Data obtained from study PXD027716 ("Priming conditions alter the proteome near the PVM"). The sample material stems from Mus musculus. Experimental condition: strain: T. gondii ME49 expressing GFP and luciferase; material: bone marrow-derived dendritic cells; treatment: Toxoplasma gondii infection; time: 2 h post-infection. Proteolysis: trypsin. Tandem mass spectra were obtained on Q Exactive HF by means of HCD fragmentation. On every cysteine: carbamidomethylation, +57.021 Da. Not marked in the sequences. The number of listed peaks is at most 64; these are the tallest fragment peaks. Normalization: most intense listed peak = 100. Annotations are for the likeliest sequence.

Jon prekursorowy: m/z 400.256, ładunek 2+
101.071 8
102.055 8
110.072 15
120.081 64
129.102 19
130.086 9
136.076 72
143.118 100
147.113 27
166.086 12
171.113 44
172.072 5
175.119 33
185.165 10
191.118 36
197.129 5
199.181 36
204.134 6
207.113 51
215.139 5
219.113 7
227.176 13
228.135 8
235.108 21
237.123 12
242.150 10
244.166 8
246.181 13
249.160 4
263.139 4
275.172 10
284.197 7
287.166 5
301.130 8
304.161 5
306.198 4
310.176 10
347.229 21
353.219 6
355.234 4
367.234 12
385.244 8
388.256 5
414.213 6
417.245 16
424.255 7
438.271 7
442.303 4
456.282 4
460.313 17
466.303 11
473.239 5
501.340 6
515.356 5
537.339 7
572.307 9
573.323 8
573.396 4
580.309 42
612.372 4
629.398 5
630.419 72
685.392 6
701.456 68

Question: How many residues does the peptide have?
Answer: Number of residues: 8.

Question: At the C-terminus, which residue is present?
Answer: K = lysine.

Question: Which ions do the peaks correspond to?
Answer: immonium Q (101.071); y1-H2O (129.102); y1-NH3 (130.086); a2 (143.118); y1 (147.113); b2 (171.113); y2 (204.134); y3 (275.172); y4 (388.256); y5 (501.340); y6-NH3 (612.372); y6 (629.398)

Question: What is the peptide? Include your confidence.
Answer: GLQLIAGK
Chance of being right: 0.95

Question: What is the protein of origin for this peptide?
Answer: Apoptotic protease-activating factor 1 (Apaf1, O88879), residues 945 to 952.